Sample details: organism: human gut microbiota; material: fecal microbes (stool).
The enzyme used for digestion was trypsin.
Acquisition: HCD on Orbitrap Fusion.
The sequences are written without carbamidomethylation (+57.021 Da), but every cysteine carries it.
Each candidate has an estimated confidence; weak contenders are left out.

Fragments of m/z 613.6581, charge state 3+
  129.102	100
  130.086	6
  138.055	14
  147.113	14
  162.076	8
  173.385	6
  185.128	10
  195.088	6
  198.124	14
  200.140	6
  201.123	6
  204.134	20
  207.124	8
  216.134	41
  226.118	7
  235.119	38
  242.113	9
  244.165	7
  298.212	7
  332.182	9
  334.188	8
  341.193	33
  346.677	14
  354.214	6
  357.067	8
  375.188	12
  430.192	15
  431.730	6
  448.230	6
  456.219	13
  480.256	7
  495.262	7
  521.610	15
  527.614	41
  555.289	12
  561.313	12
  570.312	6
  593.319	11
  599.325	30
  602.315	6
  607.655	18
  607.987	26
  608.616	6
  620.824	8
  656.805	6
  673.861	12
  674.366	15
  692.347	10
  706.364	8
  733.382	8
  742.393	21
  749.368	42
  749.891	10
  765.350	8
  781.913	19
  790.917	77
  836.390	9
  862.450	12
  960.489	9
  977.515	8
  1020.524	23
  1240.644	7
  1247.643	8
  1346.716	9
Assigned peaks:
ion	m/z
y1	147.113
y2	204.134
y3	341.193
y4	456.219
y5	555.289
y6	692.347
y6^2+	346.677
y7	749.368
y7^2+	375.188
y8	862.450
y8^2+	431.730
y10	1020.524
y12	1247.643
y13	1346.716
y13^2+	673.861
y14^2+	742.393
y14^3+	495.262
y15^2+	790.917
y15^3+	527.614
y16^3+	570.312
b6	706.364
b9	977.515
b14^2+	749.891
y1-H2O	129.102
y1-NH3	130.086
y14-H2O^2+	733.382
y15-H2O^2+	781.913
b2-NH3	242.113
b9-NH3	960.489
b9-H2O^2+	480.256
p-H2O^3+	607.655
p-NH3^3+	607.987
internal-GH	195.088
internal-PH-CO	207.124
internal-PH	235.119
internal-PHV	334.188
internal-PHVN	448.230
internal-PHVNI	561.313
y13^2+ isotope	674.366
Peptide matches:
#1 (carb)-SKPHVNIGTIGHVDHGK (0.80)
Measured neutral mass: 1837.952 Da